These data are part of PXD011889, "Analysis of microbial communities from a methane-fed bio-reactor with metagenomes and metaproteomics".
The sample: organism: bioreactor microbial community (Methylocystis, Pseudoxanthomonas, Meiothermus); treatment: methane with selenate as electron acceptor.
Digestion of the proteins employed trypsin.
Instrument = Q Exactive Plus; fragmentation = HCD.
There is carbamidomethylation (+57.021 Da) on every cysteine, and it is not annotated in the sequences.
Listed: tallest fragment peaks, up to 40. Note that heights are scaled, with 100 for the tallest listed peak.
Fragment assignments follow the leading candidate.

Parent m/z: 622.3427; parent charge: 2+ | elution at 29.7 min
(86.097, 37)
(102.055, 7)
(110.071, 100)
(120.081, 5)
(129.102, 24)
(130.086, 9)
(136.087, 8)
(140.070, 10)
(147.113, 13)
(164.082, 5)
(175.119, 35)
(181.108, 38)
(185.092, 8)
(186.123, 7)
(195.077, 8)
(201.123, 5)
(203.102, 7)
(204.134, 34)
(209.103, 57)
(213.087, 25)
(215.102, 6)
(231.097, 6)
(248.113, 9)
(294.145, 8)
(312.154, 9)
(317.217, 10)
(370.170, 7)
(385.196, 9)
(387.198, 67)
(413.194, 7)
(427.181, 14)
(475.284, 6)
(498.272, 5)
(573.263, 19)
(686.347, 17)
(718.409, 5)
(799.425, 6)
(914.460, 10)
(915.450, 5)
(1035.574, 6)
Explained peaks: [(110.071, "immonium H"), (209.103, "b2"), (181.108, "a2"), (86.097, "immonium L/I"), (204.134, "y2"), (129.102, "y1-H2O"), (147.113, "y1"), (317.217, "y3"), (130.086, "y1-NH3"), (385.196, "a4"), (248.113, "b3-H2O"), (413.194, "b4"), (186.123, "y2-H2O"), (1035.574, "y11"), (475.284, "y5"), (718.409, "y8"), (120.081, "immonium F")]
Assignment: HAGFLTAASALGK
How sure: very strong
Other contenders: none found
PTMs: none; Elemental formula: C56H90N16O16; Backbone bonds with an ion: 7 of 12; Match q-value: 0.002; Precursor neutral mass: 1242.671 Da